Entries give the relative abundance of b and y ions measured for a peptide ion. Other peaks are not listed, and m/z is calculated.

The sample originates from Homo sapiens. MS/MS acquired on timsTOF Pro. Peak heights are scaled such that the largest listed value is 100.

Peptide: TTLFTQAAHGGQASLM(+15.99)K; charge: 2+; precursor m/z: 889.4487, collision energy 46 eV
203.103 75 b2
294.148 46 y2
316.187 100 b3
407.232 73 y3
463.255 61 b4
494.264 27 y4
564.303 87 b5
565.301 62 y5
692.361 29 b6
693.360 57 y6
750.381 58 y7
763.398 54 b7
807.403 70 y8
834.436 26 b8
944.462 30 y9
971.495 54 b9
1015.499 51 y10
1085.537 45 b11
1086.536 69 y11
1213.596 13 b12
1214.595 13 y12
1284.633 42 b13
1315.642 85 y13
1371.665 35 b14
1462.711 70 y14
1484.749 68 b15

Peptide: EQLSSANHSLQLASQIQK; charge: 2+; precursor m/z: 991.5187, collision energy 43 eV
258.108 65 b2
275.171 53 y2
388.255 29 y3
516.314 51 y4
603.346 47 y5
616.294 67 b6
674.383 100 y6
787.467 34 y7
867.396 42 b8
915.526 37 y8
1067.512 62 b10
1115.642 49 y10
1466.723 26 b14
1524.813 12 y14

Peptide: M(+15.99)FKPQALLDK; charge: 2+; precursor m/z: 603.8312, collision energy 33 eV
262.140 11 y2
295.111 33 b2
375.224 30 y3
423.206 9 b3
488.308 34 y4
520.259 14 b4
559.345 21 y5
648.317 12 b5
687.404 16 y6
719.354 49 b6
784.456 100 y7
832.439 26 b7
912.551 26 y8
945.523 13 b8
1060.550 14 b9

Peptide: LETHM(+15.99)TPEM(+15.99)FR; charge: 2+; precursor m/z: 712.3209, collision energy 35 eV
322.187 57 y2
344.182 29 b3
469.223 33 y3
481.241 100 b4
598.265 26 y4
628.276 69 b5
695.318 32 y5
729.324 41 b6
796.366 62 y6
943.401 45 y7
955.419 17 b8
1080.460 23 y8
1181.508 26 y9
1249.523 36 b10

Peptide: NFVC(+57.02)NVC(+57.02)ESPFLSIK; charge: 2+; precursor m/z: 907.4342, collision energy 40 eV
262.119 59 b2
347.229 72 y3
361.187 43 b3
460.313 20 y4
521.218 48 b4
607.381 32 y5
635.261 15 b5
704.434 57 y6
734.329 66 b6
791.466 100 y7
894.360 30 b7
920.509 9 y8
1023.402 35 b8
1080.539 47 y9
1110.434 29 b9
1179.608 31 y10
1293.651 7 y11
1354.555 43 b11
1453.681 32 y12
1552.750 7 y13

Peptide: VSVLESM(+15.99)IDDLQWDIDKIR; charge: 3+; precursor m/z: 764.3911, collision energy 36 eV
286.176 44 b3
288.203 43 y2
399.260 49 b4
416.298 59 y3
473.261 62 y7^2
531.325 57 y4
593.833 54 y9^2
615.335 53 b6
644.409 100 y5
651.346 43 y10^2
708.859 56 y11^2
759.436 61 y6
762.370 52 b7
765.402 79 y12^2
838.919 54 y13^2
882.435 57 y14^2
945.515 80 y7
946.957 96 y15^2
1003.499 53 y16^2
1053.033 26 y17^2
1059.027 78 b18^2
1073.574 48 y8
1096.549 38 y18^2
1186.658 23 y9
1416.712 9 y11
1529.796 29 y12

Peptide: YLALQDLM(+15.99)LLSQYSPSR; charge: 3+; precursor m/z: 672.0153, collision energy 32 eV
262.151 17 y2
277.155 44 b2
348.192 98 b3
359.204 32 y3
446.236 64 y4
461.276 33 b4
589.334 21 b5
609.299 86 y5
704.361 52 b6
713.356 36 y12^2
737.358 38 y6
817.445 15 b7
824.390 100 y7
937.474 27 y8
964.481 16 b8
1050.558 26 y9
1077.565 24 b9
1190.649 23 b10
1197.593 15 y10
1553.763 13 y13

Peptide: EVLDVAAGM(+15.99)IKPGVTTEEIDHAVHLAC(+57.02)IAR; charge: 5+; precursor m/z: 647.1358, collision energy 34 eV
229.118 90 b2
342.202 20 b3
359.240 34 y3
420.729 60 y7^2
457.229 26 b4
470.263 17 y8^2
505.782 70 y9^2
519.271 51 y4
556.298 23 b5
574.311 75 y10^2
590.308 90 y5
627.335 25 b6
631.825 21 y11^2
688.367 55 y12^2
698.372 21 b7
703.392 100 y6
752.888 60 y13^2
755.393 23 b8
817.409 68 y14^2
840.451 41 y7
867.933 71 y15^2
902.429 6 b9
918.457 27 y16^2
939.519 40 y8
967.991 30 y17^2
996.502 36 y18^2
1010.556 22 y9
1015.513 20 b10
1045.028 99 y19^2
1109.076 30 y20^2
1143.608 26 b11
1147.615 27 y10
1165.618 13 y21^2
1262.642 10 y11

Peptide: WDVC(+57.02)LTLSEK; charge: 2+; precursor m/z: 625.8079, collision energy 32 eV
302.114 98 b2
401.182 69 b3
476.271 100 y4
577.319 82 y5
690.403 48 y6
850.434 18 y7
949.502 15 y8
1064.529 52 y9

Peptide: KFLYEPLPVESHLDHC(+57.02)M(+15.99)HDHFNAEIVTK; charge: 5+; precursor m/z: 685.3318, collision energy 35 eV
248.160 45 y2
341.184 42 b5^2
347.229 69 y3
389.255 31 b3
460.313 52 y4
529.785 36 y9^2
552.318 52 b4
655.828 14 y11^2
660.393 14 y6
681.361 100 b5
774.436 25 y7
778.413 32 b6
877.891 70 y14^2
891.497 33 b7
921.504 7 y8
935.404 46 y15^2
1060.475 48 y17^2
1173.590 33 y10
1266.573 16 y21^2